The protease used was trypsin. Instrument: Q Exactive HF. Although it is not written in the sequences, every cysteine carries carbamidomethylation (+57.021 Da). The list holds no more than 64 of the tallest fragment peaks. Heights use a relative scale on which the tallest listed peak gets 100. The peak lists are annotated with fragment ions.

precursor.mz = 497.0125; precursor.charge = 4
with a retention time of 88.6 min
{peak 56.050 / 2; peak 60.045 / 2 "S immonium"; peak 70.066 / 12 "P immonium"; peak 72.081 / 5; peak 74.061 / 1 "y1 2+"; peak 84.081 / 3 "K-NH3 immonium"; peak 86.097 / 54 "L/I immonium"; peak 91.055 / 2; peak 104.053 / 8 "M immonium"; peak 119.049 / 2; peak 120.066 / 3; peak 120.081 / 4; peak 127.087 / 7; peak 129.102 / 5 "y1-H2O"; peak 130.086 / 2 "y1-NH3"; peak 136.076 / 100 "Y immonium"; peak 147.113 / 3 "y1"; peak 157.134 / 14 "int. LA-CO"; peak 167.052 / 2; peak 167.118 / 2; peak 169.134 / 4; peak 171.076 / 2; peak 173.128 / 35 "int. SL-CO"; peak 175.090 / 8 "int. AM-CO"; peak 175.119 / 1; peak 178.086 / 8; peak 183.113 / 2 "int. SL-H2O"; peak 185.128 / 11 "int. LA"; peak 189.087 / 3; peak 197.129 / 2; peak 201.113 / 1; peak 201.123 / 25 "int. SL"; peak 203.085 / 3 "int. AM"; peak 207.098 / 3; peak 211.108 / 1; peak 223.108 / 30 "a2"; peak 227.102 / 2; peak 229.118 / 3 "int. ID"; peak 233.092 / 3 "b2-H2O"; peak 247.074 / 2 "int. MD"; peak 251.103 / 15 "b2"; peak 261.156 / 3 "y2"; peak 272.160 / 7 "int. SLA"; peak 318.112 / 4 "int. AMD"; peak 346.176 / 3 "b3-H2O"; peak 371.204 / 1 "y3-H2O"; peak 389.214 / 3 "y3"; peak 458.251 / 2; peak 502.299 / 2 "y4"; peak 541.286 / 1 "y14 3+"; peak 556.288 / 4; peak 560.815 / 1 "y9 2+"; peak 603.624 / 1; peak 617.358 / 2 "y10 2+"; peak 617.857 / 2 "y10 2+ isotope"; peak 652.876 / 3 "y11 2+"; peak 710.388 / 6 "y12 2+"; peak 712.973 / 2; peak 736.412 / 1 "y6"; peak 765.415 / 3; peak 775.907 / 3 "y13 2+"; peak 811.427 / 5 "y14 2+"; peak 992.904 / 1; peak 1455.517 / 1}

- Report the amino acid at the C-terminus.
  Lysine, written K.

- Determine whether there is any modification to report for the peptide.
  No modification to report.

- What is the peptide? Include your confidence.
  YSLAMDAIDRLPHLQNK, probability 0.99